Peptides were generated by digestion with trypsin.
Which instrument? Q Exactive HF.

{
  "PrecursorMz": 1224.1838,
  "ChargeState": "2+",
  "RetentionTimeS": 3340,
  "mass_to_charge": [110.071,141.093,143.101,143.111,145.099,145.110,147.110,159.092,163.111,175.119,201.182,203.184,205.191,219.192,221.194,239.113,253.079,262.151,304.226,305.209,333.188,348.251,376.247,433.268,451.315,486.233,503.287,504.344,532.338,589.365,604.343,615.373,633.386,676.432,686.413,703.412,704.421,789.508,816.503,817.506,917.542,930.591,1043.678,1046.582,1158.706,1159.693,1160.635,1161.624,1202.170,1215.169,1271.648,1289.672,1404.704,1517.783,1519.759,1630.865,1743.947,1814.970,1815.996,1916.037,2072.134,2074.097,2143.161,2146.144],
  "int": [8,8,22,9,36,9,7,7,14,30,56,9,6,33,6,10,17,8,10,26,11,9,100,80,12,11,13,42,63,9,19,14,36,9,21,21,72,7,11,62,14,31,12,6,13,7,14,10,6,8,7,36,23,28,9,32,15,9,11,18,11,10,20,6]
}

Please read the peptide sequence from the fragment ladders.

The neutral mass of the precursor (m/z 1224.1838, 2+) is 2446.353 Da.

Start at 19.018 (water plus a proton) and follow the y series from the C-terminus:
y1 175.119: +156.101 = R
y2 262.151: +87.032 = S
y3 333.188: +71.037 = A
y5 503.287: +170.099 = a gap, perhaps A + V, or G + L/I
y6 604.343: +101.056 = T
y7 703.412: +99.069 = V
y8 816.503: +113.091 = L/I
y9 917.542: +101.039 = T
y10 1046.582: +129.040 = E
y11 1160.635: +114.053 = N
y12 1289.672: +129.037 = E
y13 1404.704: +115.032 = D
y14 1517.783: +113.079 = L/I
y15 1630.865: +113.082 = L/I
y16 1743.947: +113.082 = L/I
y17 1814.970: +71.023 = A
y18 1916.037: +101.067 = T
y? 2072.134: +156.097 = a gap, perhaps R, or G + V
Difference between MH+ and the last y ion: 375.23 = A with the terminal +304.21

b series, read from the N-terminus, starting from a proton (1.007):
b1 376.247: +375.240 = A with the terminal +304.21
b2 433.268: +57.021 = G
b3 532.338: +99.070 = V
b4 633.386: +101.048 = T
b5 704.421: +71.035 = A
b6 817.506: +113.085 = L/I
b7 930.591: +113.085 = L/I
b8 1043.678: +113.087 = L/I
b9 1158.706: +115.028 = D

Putting the steps together: (itraq8)-AGVTALLLDENETLVT[gap 170.099]ASR. This is not a full sequence. Each L may be isoleucine.

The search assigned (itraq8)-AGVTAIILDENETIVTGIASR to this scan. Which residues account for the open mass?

GI weighs 170.106, for the gap of 170.099.
Its calculated mass is 2446.359 Da, and the precursor gives 2446.353.

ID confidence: 0.99
Identified fragments: 175.119 y1+, 262.151 y2+, 333.188 y3+, 348.251 a1+, 376.247 b1+, 433.268 b2+, 503.287 y5+, 504.344 a3+, 532.338 b3+, 604.343 y6+, 615.373 b4-H2O+, 633.386 b4+, 676.432 a5+, 686.413 b5-H2O+, 703.412 y7+, 704.421 b5+, 816.503 y8+, 817.506 b6+, 917.542 y9+, 930.591 b7+, 1043.678 b8+, 1046.582 y10+, 1158.706 b9+, 1160.635 y11+, 1215.169 p-H2O++, 1271.648 y12-H2O+, 1289.672 y12+, 1404.704 y13+, 1517.783 y14+, 1630.865 y15+, 1743.947 y16+, 1814.970 y17+, 1916.037 y18+, 2072.134 y20+